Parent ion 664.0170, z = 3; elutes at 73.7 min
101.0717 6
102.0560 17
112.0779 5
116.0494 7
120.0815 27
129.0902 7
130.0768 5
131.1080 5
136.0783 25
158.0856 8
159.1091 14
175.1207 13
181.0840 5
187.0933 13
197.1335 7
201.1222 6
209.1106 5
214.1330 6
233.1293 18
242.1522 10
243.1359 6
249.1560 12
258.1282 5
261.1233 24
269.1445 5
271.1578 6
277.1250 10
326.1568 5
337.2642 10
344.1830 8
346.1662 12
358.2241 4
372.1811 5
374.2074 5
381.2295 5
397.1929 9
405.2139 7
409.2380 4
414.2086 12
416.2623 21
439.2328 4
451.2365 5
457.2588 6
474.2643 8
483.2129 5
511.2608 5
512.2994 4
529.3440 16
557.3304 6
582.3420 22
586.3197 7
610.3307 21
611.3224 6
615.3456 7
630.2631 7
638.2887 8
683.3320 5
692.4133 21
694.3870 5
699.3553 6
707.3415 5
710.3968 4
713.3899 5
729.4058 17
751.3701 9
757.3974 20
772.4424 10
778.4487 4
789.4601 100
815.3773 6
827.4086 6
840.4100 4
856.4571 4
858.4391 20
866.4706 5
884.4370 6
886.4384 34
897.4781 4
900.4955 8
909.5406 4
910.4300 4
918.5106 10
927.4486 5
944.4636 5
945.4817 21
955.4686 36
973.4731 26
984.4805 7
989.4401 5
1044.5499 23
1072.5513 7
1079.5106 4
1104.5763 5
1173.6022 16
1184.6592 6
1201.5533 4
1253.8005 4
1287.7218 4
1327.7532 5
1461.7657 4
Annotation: 789.46: y6 | 955.47: b9-18 | 886.44: b8 | 120.08: immonium F | 973.47: b9 | 136.08: immonium Y | 261.12: internal PY | 1044.55: a10 | 945.48: a9 | 610.33: b6 | 416.26: y3 | 692.41: y5 | 757.40: b7 | 233.13: internal PY-28 | 102.06: immonium E | 729.41: a7 | 529.34: y4 | 175.12: y1 | 414.21: b4 | 772.44: y6-17 | 918.51: y7 | 900.50: y7-18 | 405.21: internal YIQ | 1072.55: b10 | 615.35: internal PYIQL | 101.07: a2 | 451.24: y7-17^2 | 374.21: internal PYI | 511.26: b5 | 1461.77: y12-18
Top candidate: AGERPVFESVEPYIQLR [99%]
Chemical formula: C90H140N24O27
Precursor error: -1.4 ppm
Bond coverage: 12 of 16
From protein: Tubulin-like protein (Cgl2723, Q8NM57)
Organism: Corynebacterium glutamicum
Precursor neutral mass: 1989.029 Da

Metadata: The sample was prepared from Corynebacterium glutamicum ATCC 13032. Recorded for this sample: strain: ATCC 13032; genotype: wild type; material: cells; medium: glucose minimal medium; time: late exponential phase; treatment: regular iron; dose: 36 µM iron. Digestion was done with trypsin. These spectra were measured on TripleTOF 6600.